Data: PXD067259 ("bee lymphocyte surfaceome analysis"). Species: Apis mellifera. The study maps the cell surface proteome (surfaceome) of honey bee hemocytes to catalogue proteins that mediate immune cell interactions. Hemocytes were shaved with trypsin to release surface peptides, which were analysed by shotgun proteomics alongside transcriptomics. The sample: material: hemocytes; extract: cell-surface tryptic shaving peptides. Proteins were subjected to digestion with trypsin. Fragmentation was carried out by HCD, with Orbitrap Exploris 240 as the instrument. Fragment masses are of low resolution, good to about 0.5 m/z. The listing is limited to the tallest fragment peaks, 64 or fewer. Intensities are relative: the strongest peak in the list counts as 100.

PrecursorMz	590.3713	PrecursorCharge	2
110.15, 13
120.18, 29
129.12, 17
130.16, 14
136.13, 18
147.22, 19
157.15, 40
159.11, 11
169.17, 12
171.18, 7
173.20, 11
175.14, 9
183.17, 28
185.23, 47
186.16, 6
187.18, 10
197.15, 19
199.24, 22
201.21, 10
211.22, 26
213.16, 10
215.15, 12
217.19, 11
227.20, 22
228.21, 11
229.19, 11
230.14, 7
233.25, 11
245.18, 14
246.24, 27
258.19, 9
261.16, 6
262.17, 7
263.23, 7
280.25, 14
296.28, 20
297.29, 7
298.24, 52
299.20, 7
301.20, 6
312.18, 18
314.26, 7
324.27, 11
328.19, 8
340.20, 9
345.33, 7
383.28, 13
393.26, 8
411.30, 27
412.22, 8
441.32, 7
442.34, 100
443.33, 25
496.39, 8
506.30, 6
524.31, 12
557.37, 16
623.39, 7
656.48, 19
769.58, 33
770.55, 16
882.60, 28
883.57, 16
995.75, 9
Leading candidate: SPILLVDPVVK (0.99)
Modified residues: none
Formula: C56H98N12O15
Calculated mass: 1178.7275 Da
Share of listed intensity explained: 55%
Bonds covered: 9 of 10
Protein match: NADH-cytochrome b5 reductase (413189, A0A7M7R6H5)
Protein positions: 44-54
Species: Apis mellifera
Stretches of unproven order: S1-P2
Peak assignments: 129.12 [y_1-H2O+]; 147.22 [y_1+]; 157.15 [a_2+]; 185.23 [b_2+]; 246.24 [y_2+]; 280.25 [b_3-H2O+]; 298.24 [b_3+]; 328.19 [y_3-NH3+]; 345.33 [y_3+]; 383.28 [a_4+]; 393.26 [b_4-H2O+]; 411.30 [b_4+]; 412.22 [b_4+ M+1]; 442.34 [y_4+]; 443.33 [y_4+ M+1]; 496.39 [a_5+]; 506.30 [b_5-H2O+]; 524.31 [b_5+]; 557.37 [y_5+]; 623.39 [b_6+]; 656.48 [y_6+]; 769.58 [y_7+]; 770.55 [y_7+ M+1]; 882.60 [y_8+]; 883.57 [y_8+ M+1]; 995.75 [y_9+]